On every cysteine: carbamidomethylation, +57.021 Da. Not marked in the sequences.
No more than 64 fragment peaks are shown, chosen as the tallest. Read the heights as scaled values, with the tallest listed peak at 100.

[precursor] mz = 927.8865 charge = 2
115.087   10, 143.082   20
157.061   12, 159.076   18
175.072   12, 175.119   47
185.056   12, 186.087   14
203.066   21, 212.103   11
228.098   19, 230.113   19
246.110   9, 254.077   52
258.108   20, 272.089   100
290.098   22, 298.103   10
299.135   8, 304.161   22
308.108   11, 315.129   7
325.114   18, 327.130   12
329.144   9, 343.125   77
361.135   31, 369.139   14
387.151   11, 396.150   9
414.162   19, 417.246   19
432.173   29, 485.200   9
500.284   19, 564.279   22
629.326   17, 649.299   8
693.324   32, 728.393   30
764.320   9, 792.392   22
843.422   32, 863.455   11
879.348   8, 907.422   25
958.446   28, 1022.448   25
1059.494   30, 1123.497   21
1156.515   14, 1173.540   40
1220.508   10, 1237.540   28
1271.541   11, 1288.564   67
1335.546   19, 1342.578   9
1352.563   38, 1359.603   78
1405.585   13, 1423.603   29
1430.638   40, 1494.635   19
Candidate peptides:
1) DSSAAADNTDDVEM[Oxidation]IER [0.99]
Mods: oxidation on M14 | Monoisotopic mass: 1853.7585 Da | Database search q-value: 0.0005 | Organism: Spodoptera frugiperda | Neutral mass: 1853.758 Da | Order not shown by the fragments: D1-S2
Matched peaks: 115.09 -> internal AA-CO, 143.08 -> internal AA, 159.08 -> internal SA, 175.07 -> a2, 175.12 -> y1, 185.06 -> b2-H2O, 203.07 -> b2, 212.10 -> internal SAA-H2O, 228.10 -> internal SSA-H2O, 230.11 -> internal SAA, 246.11 -> internal SSA, 258.11 -> internal AAD, 272.09 -> b3-H2O, 290.10 -> b3, 304.16 -> y2, 329.14 -> internal AAAD, 343.13 -> b4-H2O, 361.14 -> b4, 414.16 -> b5-H2O, 417.25 -> y3, 432.17 -> b5, 485.20 -> b6-H2O, 500.28 -> y4-CH4SO, 564.28 -> y4, 629.33 -> y5-CH4SO, 693.32 -> y5, 728.39 -> y6-CH4SO, 792.39 -> y6, 843.42 -> y7-CH4SO, 907.42 -> y7, 958.45 -> y8-CH4SO, 1022.45 -> y8, 1059.49 -> y9-CH4SO, 1123.50 -> y9, 1173.54 -> y10-CH4SO, 1220.51 -> y10-NH3, 1237.54 -> y10, 1288.56 -> y11-CH4SO, 1335.55 -> y11-NH3, 1352.56 -> y11, 1359.60 -> y12-CH4SO, 1405.59 -> y12-H2O, 1423.60 -> y12, 1430.64 -> y13-CH4SO, 1494.64 -> y13

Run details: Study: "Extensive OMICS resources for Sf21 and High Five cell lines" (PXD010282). The study covers Spodoptera frugiperda and Trichoplusia ni. Conditions of this sample: strain: Sf21; material: cells; extract: tryptic peptides, high pH reversed-phase prefractionated; method: MaxQuant Andromeda peak list, HCD FTMS. Enzyme: trypsin. These are deconvoluted peaks, so an ion of higher charge, the precursor included, can appear at its 1+ m/z.